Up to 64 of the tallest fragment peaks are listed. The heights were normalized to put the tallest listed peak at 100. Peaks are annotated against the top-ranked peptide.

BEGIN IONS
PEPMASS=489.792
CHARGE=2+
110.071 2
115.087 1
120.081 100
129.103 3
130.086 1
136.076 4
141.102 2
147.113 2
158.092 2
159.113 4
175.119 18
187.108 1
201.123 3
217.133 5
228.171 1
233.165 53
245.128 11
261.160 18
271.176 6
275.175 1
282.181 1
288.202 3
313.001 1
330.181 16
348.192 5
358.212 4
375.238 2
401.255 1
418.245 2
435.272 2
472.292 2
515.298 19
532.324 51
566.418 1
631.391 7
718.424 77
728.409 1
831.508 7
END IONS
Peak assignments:
imm(F): 120.081
y(6): 718.424
a(2): 233.165
y(4): 532.324
y(4)-17: 515.298
y(1): 175.119
b(2): 261.160
b(3)-18: 330.181
PF internal: 245.128
y(7): 831.508
y(5): 631.391
y(2)-17: 271.176
b(3): 348.192
PF-28 internal: 217.133
PFL internal: 358.212
SV-28 internal: 159.113
LS internal: 201.123
y(2): 288.202
y(1)-17: 158.092
y(3): 435.272
y(3)-17: 418.245
SV internal: 187.108
Top hit: FLSVPFLR, 0.99
PTMs: none | Monoisotopic mass: 977.5698 Da | Observed mass: 977.569 Da | Order taken from the database: none

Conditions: The study's record names Spodoptera frugiperda and Trichoplusia ni. Conditions of this sample: strain: Sf21; material: cells; extract: tryptic peptides, high pH reversed-phase prefractionated; method: MaxQuant Andromeda peak list, HCD FTMS. The digest was prepared with trypsin. The peak lists were processed by MaxQuant, which moves fragments of known charge to their 1+ m/z.